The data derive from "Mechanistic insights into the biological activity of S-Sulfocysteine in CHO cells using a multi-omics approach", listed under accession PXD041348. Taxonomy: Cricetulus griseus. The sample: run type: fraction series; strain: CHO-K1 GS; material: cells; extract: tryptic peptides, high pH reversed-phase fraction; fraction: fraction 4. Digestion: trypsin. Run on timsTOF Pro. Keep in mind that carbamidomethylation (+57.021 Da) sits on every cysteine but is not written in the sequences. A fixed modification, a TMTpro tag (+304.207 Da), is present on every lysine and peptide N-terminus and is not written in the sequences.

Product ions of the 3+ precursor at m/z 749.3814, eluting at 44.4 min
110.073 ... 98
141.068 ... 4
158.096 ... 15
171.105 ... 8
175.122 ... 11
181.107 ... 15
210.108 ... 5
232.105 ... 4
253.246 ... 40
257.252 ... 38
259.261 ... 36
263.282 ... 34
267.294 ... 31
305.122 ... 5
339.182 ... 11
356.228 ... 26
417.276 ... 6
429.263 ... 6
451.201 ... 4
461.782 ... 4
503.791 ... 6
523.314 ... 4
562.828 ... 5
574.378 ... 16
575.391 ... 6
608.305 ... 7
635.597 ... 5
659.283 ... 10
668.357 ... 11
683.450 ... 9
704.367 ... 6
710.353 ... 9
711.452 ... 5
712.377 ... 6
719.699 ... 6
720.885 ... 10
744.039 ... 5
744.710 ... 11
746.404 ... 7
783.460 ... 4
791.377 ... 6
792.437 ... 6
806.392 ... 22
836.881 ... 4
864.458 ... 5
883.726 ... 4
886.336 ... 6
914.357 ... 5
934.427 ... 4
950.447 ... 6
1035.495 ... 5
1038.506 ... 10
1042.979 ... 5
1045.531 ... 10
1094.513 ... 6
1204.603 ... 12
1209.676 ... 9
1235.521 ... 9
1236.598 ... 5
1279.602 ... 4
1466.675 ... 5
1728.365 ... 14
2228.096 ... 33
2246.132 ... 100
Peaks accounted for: imm H = 110.073, b4^2+ = 356.228, y8 = 806.392, b3 = 574.378, y1-17 = 158.096, b12-18^2+ = 668.357, y1 = 175.122, b13^2+ = 720.885, b10 = 1209.676, y6 = 608.305, y10 = 950.447, y12 = 1094.513, b13-17^2+ = 712.377, b8-18^2+ = 503.791, b4 = 711.452, y18^2+ = 836.881, y14 = 1279.602
Proposed sequence: GLVHAGQGQGSGSPTGTSSTR
Confidence in the match: high
Mods: only the fixed ones | Chemical formula: C85[13C]7H153N29[15N]2O34 | Calculated monoisotopic mass: 2245.1372 Da | Share of listed intensity explained: 31% | Residues whose order the peaks leave open: G1-V3, A5-Q7, G8-Q9, G12-S13, P14-T15, G16-T20